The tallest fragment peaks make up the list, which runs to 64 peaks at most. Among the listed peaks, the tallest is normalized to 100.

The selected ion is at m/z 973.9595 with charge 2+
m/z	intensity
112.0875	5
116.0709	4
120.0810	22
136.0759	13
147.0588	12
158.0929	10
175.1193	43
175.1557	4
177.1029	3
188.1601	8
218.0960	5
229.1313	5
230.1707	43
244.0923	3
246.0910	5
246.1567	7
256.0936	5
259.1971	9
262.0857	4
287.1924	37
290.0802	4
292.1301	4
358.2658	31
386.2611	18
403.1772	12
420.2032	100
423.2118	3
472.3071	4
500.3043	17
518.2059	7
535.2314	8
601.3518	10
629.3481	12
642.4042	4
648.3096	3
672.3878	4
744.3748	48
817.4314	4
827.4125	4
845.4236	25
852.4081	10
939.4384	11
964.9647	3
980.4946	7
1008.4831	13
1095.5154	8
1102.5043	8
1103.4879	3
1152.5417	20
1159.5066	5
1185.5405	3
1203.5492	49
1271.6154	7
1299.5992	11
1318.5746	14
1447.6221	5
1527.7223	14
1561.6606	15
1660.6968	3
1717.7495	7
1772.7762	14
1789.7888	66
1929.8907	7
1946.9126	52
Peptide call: [+229.1629]-GVNEDTYSGFLDC[+71.0371]AR
Certainty: secure
Alternative assignments: n/a
Mass error: +0.1 ppm; Matched intensity: 84%; Backbone bonds with an ion: 14 of 14; Protein's organism: Mus musculus
Ions assigned:
175.1193 → y1
246.1567 → y2
420.2032 → y3
535.2314 → y4
648.3096 → y5
852.4081 → y7
939.4384 → y8
1102.5043 → y9
1203.5492 → y10
1318.5746 → y11
1447.6221 → y12
1561.6606 → y13
287.1924 → b1
386.2611 → b2
500.3043 → b3
629.3481 → b4
744.3748 → b5
845.4236 → b6
1008.4831 → b7
1095.5154 → b8
1152.5417 → b9
1299.5992 → b10
1527.7223 → b12
158.0929 → y1-NH3
229.1313 → y2-NH3
403.1772 → y3-NH3
518.2059 → y4-NH3
1185.5405 → y10-H2O
827.4125 → b6-H2O
259.1971 → a1
358.2658 → a2
472.3071 → a3
601.3518 → a4
817.4314 → a6
980.4946 → a7
1271.6154 → a10
964.9647 → parent-H2O++
1946.9126 → parent
218.0960 → internal C[+71.0371]A-CO
244.0923 → internal NE
246.0910 → internal C[+71.0371]A
262.0857 → internal DC[+71.0371]-CO
290.0802 → internal DC[+71.0371]
292.1301 → internal SGF
112.0875 → imm(R-NH3)
120.0810 → imm(F)
136.0759 → imm(Y)
230.1707 → whole tag

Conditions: The sample originates from Mus musculus. Sample details: material: brain myelin; mixed conditions: wild type and FA2H knockout at 6, 13 and 17 months. Proteolytic enzyme: trypsin. Instrument: LTQ Orbitrap Velos. Fragment m/z values are singly charged equivalents where a charge could be assigned, and as recorded otherwise.